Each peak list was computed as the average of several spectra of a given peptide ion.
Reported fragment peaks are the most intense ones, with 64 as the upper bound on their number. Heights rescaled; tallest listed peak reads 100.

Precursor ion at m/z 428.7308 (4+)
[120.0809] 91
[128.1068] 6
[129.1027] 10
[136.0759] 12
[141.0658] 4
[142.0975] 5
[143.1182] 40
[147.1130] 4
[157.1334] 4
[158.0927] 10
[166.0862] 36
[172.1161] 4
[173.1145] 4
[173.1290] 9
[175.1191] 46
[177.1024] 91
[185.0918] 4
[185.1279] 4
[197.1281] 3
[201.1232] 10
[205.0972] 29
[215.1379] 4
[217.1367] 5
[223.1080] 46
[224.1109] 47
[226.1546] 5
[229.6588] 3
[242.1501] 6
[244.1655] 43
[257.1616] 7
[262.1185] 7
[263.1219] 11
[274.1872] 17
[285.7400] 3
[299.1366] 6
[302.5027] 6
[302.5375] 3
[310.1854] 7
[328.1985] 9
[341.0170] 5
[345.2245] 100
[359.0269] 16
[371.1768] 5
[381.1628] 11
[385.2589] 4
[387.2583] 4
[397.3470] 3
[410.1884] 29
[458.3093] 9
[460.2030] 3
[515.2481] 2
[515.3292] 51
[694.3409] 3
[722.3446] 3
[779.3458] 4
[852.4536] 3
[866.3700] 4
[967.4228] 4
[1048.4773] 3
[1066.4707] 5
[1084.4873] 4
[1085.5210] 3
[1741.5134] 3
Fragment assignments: 120.0809 (imm(F)); 136.0759 (imm(Y)); 157.1334 (internal IA-CO); 158.0927 (y1-NH3); 173.1145 (y3 2+); 173.1290 (a2); 175.1191 (y1); 177.1024 (internal FG-CO); 185.1279 (internal IA); 201.1232 (b2); 205.0972 (internal FG); 229.6588 (y4 2+); 242.1501 (internal GIA); 257.1616 (y2-NH3); 274.1872 (y2); 328.1985 (y3-NH3); 345.2245 (y3); 458.3093 (y4); 460.2030 (internal TDKD); 515.3292 (y5); 1084.4873 (b10)
Call: VTDKDYFGTGLGIAVR
Probability: 99%
PTMs: none; Matched intensity: 55%; Source protein: Putative ABC transporter arginine-binding protein 2 (artI, P30859); Location: 195-210; Species: Escherichia coli

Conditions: The biological source of the sample is Escherichia coli. For these spectra the fragmentation method was HCD.